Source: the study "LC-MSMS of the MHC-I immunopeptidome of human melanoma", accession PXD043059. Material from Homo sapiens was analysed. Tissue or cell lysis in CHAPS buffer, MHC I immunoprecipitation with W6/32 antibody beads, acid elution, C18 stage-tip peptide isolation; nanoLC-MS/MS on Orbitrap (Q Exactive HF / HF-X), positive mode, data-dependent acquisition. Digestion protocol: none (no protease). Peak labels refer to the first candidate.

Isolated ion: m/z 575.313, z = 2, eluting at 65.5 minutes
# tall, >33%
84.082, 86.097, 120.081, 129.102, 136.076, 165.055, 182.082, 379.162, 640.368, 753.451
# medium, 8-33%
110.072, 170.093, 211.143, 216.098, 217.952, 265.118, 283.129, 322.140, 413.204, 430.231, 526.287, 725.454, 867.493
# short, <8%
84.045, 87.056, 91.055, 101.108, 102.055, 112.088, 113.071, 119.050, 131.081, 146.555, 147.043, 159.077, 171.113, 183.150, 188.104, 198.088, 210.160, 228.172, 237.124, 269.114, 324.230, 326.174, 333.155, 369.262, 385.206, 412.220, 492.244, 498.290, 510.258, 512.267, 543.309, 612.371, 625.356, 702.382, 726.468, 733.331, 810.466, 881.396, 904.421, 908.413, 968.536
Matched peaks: [(182.08, "y1"), (283.13, "y2"), (510.26, "y5"), (228.17, "b2"), (430.23, "b4"), (640.37, "b6"), (753.45, "b7"), (810.47, "b8"), (867.49, "b9"), (968.54, "b10"), (265.12, "y2-H2O"), (322.14, "y3-H2O"), (379.16, "y4-H2O"), (492.24, "y5-H2O"), (702.38, "y7-H2O"), (210.16, "b2-H2O"), (211.14, "b2-NH3"), (412.22, "b4-H2O"), (413.20, "b4-NH3"), (101.11, "a1"), (612.37, "a6"), (725.45, "a7"), (131.08, "internal-GT-CO"), (159.08, "internal-GT"), (171.11, "internal-IG"), (198.09, "internal-GGT-H2O"), (216.10, "internal-GGT"), (324.23, "internal-PLI"), (326.17, "internal-DPL"), (84.08, "imm K-NH3"), (86.10, "imm L/I"), (136.08, "imm Y")]
Assignment: KVSDPLIGGTY [confident, 99%]
Modified residues: none
Matched intensity: 72%
Protein's organism: Homo sapiens
Stretches of unproven order: K1-V2, S3-D4, P5-L6